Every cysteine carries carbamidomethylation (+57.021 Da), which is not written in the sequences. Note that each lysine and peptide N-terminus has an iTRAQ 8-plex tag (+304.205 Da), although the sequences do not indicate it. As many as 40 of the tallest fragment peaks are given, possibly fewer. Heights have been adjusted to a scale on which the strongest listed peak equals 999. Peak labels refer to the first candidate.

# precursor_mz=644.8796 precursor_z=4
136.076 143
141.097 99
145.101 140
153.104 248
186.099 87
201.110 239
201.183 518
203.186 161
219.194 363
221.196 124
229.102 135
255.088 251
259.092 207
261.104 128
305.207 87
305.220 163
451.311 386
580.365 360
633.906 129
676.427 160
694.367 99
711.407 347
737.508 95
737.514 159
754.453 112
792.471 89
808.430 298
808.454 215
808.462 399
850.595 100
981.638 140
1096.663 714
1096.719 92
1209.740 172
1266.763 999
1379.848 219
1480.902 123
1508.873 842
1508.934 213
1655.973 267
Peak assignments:
451.311 → y1 +K
580.365 → y2 +E
711.407 → y3 +M
808.454 → y4 +P
737.514 → b1 +K
850.595 → b2 +L
981.638 → b3 +M
1096.663 → b4 +D
1209.740 → b5 +L
1266.763 → b6 +G
1379.848 → b7 +L
1508.873 → b8 +E
1655.973 → b9 +F
694.367 → y3-NH3
1480.902 → a8
229.102 → PM internal
Candidates:
1. KLMDLGLEFIPMEK	very strong
Modified residues: only the fixed ones
Molecular formula: C97[13C]21H198N25[15N]3O30S2
Calculated monoisotopic mass: 2575.4886 Da
Precursor mass error: +0.3 ppm
Matched intensity: 54%
Backbone bonds with an ion: 13 of 13
Observed mass: 2575.489 Da
Residues whose order the peaks leave open: none

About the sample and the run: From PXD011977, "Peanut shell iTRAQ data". Species: Arachis hypogaea. The sample: run type: fraction series; material: shell; extract: high-pH reversed-phase peptide fraction; itraq channels: mixed treatment conditions. Proteins were cut into peptides with trypsin. Analysis was carried out on TripleTOF 5600.